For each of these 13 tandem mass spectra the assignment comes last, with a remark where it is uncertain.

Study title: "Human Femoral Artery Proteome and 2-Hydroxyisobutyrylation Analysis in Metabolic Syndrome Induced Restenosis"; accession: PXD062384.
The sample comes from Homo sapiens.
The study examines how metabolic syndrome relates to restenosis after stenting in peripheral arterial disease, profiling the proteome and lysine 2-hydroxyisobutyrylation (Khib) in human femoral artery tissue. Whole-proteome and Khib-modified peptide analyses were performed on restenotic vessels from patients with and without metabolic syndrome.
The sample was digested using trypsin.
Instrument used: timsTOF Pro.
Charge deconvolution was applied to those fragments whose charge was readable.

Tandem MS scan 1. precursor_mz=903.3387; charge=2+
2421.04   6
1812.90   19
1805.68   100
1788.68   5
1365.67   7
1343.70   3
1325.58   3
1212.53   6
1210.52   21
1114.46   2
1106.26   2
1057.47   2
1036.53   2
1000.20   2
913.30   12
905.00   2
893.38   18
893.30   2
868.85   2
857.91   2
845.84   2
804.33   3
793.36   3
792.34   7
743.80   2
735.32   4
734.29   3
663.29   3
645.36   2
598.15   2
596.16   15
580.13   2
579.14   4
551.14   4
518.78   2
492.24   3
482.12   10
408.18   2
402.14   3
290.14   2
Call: C[Cysteinyl]VC[Carbamidomethyl]NPGYTGEDC[Carbamidomethyl]GVR, 40%
Labelled peaks:
- 1805.68: prec
- 1210.52: y11
- 893.38: y8
- 596.16: b4
- 913.30: b7
- 482.12: b3
- 792.34: y7
- 579.14: b4-NH3
- 735.32: y6
- 734.29: y13-NH3++

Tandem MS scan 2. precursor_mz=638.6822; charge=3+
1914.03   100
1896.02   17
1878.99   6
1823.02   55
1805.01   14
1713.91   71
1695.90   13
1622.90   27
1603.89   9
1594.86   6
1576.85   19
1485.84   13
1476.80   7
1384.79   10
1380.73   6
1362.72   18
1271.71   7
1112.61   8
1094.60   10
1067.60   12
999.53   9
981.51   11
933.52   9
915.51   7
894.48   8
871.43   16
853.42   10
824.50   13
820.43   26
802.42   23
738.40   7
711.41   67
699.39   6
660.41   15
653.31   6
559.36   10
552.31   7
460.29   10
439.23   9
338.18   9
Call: SLHTLFGD[Dehydrated]KLC[Carbamidomethyl]TVATLR, 55%; alternatively SLHTLFGDKLC[Carbamidomethyl]T[Dehydrated]VATLR, 10%
The peaks do not settle the modification site.
Labelled peaks, taking the likeliest candidate:
- 1914.03: prec
- 1713.91: y15
- 820.43: y7
- 802.42: y7-H2O
- 1576.85: y14
- 1362.72: y12
- 660.41: y6
- 1695.90: y15-H2O
- 981.51: b9
- 559.36: y5
- 460.29: y4
- 1094.60: b10
- 853.42: b8
- 338.18: b3
- 933.52: y8
- 439.23: b4
- 915.51: y8-H2O
- 738.40: y13++
- 552.31: b5
- 699.39: b6

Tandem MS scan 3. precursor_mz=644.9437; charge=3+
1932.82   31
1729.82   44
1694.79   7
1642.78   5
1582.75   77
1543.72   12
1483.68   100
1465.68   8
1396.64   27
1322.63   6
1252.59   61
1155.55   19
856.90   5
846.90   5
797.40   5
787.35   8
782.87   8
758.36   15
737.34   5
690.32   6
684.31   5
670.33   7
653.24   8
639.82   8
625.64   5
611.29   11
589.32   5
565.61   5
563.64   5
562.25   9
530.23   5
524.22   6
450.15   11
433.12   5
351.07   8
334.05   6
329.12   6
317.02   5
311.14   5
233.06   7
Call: C[Cysteinyl]QVSGSPPHYFYWSR, 90%
Elemental formula: C87H117N23O24S2
Taxon: Homo sapiens
Labelled peaks:
- 1483.68: y12
- 1582.75: y13
- 1252.59: y9
- 1932.82: prec
- 1396.64: y11
- 1155.55: y8
- 758.36: y5
- 611.29: y4
- 450.15: b3
- 351.07: b2
- 782.87: y13-H2O++
- 1465.68: y12-H2O
- 670.33: y10++
- 334.05: b2-NH3
- 690.32: y11-NH3++
- 846.90: y14-H2O++
- 433.12: b3-NH3
- 311.14: int. YF

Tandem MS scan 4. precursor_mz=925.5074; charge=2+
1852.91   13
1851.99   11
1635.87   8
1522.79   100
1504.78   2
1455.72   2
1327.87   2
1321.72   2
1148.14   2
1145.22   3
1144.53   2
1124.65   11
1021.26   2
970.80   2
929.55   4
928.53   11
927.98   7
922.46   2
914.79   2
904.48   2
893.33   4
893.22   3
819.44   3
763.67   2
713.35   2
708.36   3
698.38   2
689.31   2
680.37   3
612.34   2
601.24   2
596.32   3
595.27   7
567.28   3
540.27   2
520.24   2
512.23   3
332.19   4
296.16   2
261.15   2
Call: LTLPN[Deamidated]GEPVPC[Carbamidomethyl]LLLANK, 85%
Elemental formula: C83H140N20O25S
Taxon: Homo sapiens
Labelled peaks:
- 1522.79: y14
- 928.53: y8
- 1124.65: y10
- 1635.87: y15
- 595.27: int. PN[Deamidated]GEPV
- 332.19: y3
- 708.36: b7-H2O
- 904.48: b9-H2O
- 1504.78: y14-H2O
- 261.15: y2

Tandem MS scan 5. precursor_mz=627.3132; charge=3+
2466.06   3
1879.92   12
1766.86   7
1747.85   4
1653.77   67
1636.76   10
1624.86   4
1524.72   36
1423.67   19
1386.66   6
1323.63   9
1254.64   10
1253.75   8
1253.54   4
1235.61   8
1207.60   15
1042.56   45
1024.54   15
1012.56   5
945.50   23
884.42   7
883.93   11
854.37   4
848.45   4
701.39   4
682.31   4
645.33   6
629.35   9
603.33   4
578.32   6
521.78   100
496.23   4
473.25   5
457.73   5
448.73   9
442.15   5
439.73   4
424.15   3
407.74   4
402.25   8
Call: LLETTDRPDGHQN[Deamidated]NLR, 60%; alternatively LLETTDRPDGHQ[Deamidated]NNLR, 15%
The peaks do not settle the modification site.
Labelled peaks, taking the likeliest candidate:
- 1653.77: y14
- 1524.72: y13
- 1423.67: y12
- 1207.60: y10
- 1879.92: prec
- 883.93: y15++
- 1636.76: y14-NH3
- 1235.61: b11
- 402.25: y3
- 1766.86: y15
- 645.33: y5

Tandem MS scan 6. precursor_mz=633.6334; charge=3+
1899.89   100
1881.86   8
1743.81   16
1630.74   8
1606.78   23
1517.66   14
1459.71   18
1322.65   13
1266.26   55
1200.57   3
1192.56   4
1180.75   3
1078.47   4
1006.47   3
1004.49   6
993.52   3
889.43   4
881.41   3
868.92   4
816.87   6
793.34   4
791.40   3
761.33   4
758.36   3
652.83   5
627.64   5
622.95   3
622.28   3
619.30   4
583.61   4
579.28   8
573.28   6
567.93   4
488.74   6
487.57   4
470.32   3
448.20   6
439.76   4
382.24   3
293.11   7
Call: YEFHSLNIHSC[Carbamidomethyl]ELLH, 99%
Elemental formula: C85H123N23O25S
Taxon: Homo sapiens
Cleavage: one end was not made by the enzyme
Labelled peaks:
- 1606.78: y13
- 1459.71: y12
- 1743.81: b14
- 1517.66: b12
- 1322.65: y11
- 1630.74: b13
- 293.11: b2
- 448.20: y7++
- 1004.49: b8
- 627.64: prec-H2O+++
- 652.83: y11-H2O++
- 758.36: y6
- 382.24: y3

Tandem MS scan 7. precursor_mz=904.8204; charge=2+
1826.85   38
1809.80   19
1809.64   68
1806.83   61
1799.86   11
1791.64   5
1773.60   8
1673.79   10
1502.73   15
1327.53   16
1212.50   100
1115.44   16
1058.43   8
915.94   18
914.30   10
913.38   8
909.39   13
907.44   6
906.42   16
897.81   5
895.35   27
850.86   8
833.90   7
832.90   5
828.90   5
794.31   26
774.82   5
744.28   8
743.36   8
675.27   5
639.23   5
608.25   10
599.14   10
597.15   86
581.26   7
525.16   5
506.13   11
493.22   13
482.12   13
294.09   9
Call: C[Cysteinyl]VC[Carbamidomethyl]DPGYTGEDC[Carbamidomethyl]GTR, 90%
Elemental formula: C68H105N21O29S4
Taxon: Homo sapiens
Labelled peaks:
- 1212.50: y11
- 597.15: b4
- 895.35: y8
- 794.31: y7
- 1327.53: y12
- 1115.44: y10
- 493.22: y4
- 482.12: b3
- 914.30: b7
- 608.25: y5
- 294.09: a2
- 744.28: y13++
- 1058.43: y9

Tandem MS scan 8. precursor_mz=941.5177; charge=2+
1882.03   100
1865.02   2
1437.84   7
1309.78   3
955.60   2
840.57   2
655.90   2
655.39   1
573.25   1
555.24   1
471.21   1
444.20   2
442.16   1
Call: LSEN[Deamidated]GAPEKDVLVAIGLR, 60%
Labelled peaks:
- 1882.03: prec
- 1437.84: y14
- 1309.78: y12
- 955.60: y9
- 840.57: y8
- 655.39: y12++
- 555.24: b6-H2O
- 573.25: b6

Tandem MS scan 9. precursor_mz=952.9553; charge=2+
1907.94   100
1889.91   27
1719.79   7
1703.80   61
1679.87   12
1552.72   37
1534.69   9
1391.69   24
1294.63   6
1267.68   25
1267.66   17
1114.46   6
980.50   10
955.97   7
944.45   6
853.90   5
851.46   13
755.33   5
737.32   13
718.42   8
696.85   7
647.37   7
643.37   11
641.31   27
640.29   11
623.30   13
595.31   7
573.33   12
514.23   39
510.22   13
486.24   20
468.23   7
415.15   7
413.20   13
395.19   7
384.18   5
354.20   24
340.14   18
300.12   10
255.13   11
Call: [Delta:H(2)C(2)]-IDVC[Carbamidomethyl]PENAEVTLTDFR, 40%
Labelled peaks:
- 514.23: b4
- 1391.69: y12
- 354.20: b3
- 486.24: a4
- 851.46: y7
- 255.13: b2
- 640.29: int. PENAEV
- 980.50: y8
- 1534.69: y13-NH3
- 944.45: prec-NH3++
- 1294.63: y11

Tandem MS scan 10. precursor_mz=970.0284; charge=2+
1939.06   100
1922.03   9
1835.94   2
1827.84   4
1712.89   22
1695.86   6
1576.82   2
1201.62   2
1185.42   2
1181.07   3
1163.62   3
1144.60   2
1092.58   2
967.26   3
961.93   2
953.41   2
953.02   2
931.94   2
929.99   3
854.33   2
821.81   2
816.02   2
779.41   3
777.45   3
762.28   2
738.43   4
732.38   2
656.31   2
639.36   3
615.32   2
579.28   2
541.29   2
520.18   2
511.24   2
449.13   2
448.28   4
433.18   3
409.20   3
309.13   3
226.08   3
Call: IIHGNQIATN[Ammonia-loss]GVVHVIDR, 35%
Labelled peaks:
- 1939.06: prec
- 1712.89: y16
- 1695.86: y16-NH3
- 738.43: y6
- 1163.62: y11
- 779.41: y15-H2O++
- 639.36: y5
- 1201.62: b12
- 1092.58: y10

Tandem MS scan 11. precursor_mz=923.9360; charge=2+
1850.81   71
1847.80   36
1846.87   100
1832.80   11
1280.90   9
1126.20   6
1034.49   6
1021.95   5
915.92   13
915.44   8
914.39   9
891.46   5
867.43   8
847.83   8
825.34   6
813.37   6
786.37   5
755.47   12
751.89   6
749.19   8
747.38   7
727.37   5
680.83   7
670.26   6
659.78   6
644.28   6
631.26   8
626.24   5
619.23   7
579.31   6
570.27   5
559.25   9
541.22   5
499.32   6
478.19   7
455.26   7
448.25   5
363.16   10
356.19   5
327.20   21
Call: VQVQDNEGC[Cysteinyl]PVEALVK, 35%
Labelled peaks:
- 1846.87: prec
- 327.20: b3
- 755.47: y7
- 455.26: b4
- 1034.49: y9
- 813.37: b7

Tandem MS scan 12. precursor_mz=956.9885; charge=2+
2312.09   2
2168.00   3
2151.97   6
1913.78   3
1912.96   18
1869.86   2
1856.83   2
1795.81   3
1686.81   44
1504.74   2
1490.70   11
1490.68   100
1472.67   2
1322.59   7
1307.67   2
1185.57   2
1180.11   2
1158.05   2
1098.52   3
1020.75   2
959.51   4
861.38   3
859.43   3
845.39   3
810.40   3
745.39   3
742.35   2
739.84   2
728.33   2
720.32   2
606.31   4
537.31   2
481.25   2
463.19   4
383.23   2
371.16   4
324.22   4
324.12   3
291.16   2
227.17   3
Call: LIPVPAN[Deamidated]SYFGFSIDSGK, 85%
Elemental formula: C90H133N19O27
Labelled peaks:
- 1490.68: y14
- 1686.81: y16
- 1322.59: y12
- 606.31: y6
- 324.22: b3
- 227.17: b2
- 810.40: y8
- 291.16: y3
- 1472.67: y14-H2O
- 1307.67: b12

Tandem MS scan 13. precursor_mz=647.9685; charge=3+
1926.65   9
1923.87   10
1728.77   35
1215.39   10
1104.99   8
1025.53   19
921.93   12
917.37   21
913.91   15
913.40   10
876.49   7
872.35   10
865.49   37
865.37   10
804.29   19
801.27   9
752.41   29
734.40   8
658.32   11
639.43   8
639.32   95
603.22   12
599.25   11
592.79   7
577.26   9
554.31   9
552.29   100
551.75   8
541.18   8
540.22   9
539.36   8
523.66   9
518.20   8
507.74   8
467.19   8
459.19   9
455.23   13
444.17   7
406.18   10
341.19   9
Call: VNN[Deamidated]GGC[Carbamidomethyl]SNLC[Carbamidomethyl]LLSPGGGHK, 80%; alternatively VN[Deamidated]NGGC[Carbamidomethyl]SNLC[Carbamidomethyl]LLSPGGGHK, 15%
The peaks do not settle the modification site.
Taxon: Homo sapiens
Labelled peaks, taking the likeliest candidate:
- 552.29: y6
- 639.32: y7
- 865.49: y9
- 1728.77: y17
- 752.41: y8
- 917.37: b9
- 804.29: b8
- 1025.53: y10
- 455.23: y5
- 921.93: y18++
- 603.22: b6
- 406.18: int. PGGGH
- 913.40: y18-NH3++
- 341.19: y3
- 734.40: y8-H2O